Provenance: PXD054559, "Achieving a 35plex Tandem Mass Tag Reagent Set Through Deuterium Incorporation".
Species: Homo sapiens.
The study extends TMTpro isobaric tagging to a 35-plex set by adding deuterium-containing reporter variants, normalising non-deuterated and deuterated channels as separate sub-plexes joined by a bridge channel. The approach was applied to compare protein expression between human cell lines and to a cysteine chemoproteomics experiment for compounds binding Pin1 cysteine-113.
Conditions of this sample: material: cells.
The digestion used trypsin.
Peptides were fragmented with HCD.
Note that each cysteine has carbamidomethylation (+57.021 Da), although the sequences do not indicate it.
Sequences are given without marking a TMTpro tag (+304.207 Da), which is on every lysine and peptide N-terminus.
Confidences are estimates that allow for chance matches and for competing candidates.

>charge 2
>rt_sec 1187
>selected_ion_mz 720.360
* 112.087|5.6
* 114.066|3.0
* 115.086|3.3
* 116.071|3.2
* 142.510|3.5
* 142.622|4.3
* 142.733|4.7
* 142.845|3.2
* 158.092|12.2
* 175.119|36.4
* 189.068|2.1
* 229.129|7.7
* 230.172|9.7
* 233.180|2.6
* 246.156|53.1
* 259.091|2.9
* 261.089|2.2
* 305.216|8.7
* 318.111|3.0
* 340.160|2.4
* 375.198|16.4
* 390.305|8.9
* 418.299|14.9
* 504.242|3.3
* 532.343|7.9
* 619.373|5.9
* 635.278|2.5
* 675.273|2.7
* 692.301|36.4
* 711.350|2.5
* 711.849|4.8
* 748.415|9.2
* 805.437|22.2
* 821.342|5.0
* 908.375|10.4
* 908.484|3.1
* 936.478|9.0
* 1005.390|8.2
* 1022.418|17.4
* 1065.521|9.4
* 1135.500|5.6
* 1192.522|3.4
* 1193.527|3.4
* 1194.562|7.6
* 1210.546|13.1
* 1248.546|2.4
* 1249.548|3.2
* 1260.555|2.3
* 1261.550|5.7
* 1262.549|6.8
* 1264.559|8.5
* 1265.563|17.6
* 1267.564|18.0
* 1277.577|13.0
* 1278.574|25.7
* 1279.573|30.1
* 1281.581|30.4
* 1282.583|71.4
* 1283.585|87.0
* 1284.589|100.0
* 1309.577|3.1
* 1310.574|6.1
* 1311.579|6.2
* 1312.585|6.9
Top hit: LNSEGMEEAR (prob. 99%)
Bonds covered: 9 of 9; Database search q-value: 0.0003; Taxon: Homo sapiens
Peaks accounted for: {"y1": 175.119, "y2": 246.156, "y3": 375.198, "y4": 504.242, "y5": 635.278, "y6": 692.301, "y7": 821.342, "y8": 908.375, "y9": 1022.418, "b1": 418.299, "b2": 532.343, "b3": 619.373, "b4": 748.415, "b5": 805.437, "b6": 936.478, "b7": 1065.521, "b8": 1194.562, "y1-NH3": 158.092, "y2-NH3": 229.129, "y6-NH3": 675.273, "y9-NH3": 1005.390, "a1": 390.305, "a6": 908.484, "precursor-H2O(2+)": 711.350, "precursor-NH3(2+)": 711.849, "int. EGM": 318.111, "immonium R-NH3": 112.087, "whole tag": 305.216}